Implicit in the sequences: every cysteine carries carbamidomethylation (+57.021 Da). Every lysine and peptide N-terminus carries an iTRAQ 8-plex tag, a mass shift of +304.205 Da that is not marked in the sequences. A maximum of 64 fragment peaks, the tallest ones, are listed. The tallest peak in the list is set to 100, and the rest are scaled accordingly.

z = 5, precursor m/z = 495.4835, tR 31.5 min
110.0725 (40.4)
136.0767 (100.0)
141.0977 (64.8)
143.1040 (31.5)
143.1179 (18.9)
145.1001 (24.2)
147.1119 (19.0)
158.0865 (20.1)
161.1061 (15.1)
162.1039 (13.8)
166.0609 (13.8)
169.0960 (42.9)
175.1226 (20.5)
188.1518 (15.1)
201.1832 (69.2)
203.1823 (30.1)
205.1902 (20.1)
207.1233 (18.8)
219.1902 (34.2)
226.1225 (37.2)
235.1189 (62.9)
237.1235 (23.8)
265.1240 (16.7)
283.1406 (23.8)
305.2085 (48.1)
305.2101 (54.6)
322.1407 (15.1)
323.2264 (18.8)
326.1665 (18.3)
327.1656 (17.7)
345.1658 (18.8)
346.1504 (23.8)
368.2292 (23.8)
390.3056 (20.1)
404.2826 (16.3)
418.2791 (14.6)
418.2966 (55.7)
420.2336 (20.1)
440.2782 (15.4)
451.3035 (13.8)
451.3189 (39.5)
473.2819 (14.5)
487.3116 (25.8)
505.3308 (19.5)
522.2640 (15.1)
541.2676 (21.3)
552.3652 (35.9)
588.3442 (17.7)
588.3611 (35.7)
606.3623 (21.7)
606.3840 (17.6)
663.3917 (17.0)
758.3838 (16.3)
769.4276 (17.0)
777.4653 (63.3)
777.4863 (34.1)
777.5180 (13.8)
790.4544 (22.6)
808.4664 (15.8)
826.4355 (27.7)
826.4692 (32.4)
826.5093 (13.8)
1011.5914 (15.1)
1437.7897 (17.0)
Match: ISTYGLPAGGIQPHPQTK
Certainty: 99%
Modified residues: only the fixed ones
Theoretical neutral mass: 2472.3950 Da
Precursor error: -5.6 ppm
Matched intensity: 34%
Cleavages seen: 10 of 17
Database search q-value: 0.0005
Protein: CD2 associated protein (CD2AP, A0ABI7XTI8)
Position in protein: 156-173
Organism: Felis catus
Order not fixed by the main ion series: L6-P7, A8-Q12, P13-H14, P15-Q16
Peaks accounted for: 110.07 Imm-H, 136.08 Imm-Y, 283.14 int. PAGG, 322.14 int. TYG, 327.17 int. PQT, 390.31 a1, 418.30 b1, 451.32 y1, 487.31 b2-H2O, 505.33 b2, 552.37 y2, 588.36 b3-H2O, 606.38 b3, 663.39 y3-NH3, 769.43 b4, 777.49 y4, 808.47 b5-H2O, 826.47 b5, 1011.59 y6, 1437.79 y11

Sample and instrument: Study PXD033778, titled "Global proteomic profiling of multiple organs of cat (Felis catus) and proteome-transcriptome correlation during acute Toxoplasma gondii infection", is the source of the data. The biological material was derived from Felis catus. Sample conditions: time: 7 days post-infection. Proteolytic enzyme: trypsin. The mass spectrometer used for acquisition was TripleTOF 5600.